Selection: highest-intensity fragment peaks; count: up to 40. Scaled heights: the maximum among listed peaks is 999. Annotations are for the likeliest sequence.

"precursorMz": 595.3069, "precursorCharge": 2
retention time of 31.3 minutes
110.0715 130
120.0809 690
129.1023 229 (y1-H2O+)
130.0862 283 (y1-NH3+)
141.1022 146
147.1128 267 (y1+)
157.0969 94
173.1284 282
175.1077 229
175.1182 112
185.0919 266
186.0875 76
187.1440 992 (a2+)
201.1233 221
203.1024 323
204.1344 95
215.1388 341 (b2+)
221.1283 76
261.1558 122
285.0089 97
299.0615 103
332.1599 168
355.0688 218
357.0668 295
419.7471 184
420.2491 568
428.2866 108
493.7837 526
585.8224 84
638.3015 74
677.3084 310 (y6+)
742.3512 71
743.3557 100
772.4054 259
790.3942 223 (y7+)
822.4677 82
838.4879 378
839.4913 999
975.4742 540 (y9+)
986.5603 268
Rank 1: TLGQLGEQSEK - fairly high
Modified residues: none
Molecular formula: C49H84N14O20
Theoretical neutral mass: 1188.5986 Da
Matched intensity: 30%
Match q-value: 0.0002
Precursor neutral mass: 1188.599 Da
Residues whose order the peaks leave open: T1-L2, G3-Q4, G6-E10

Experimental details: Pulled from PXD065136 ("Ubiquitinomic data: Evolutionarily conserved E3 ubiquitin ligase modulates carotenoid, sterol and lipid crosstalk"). The sample under study is from Phaffia rhodozyma. The sample: strain: CBS 6938; genotype: wild type; material: cells; time: 12 h culture; extract: K-ε-GG ubiquitin remnant peptide enrichment. Cleaved with trypsin. Mass spectrometer: Q Exactive HF-X. Fragmentation method: HCD.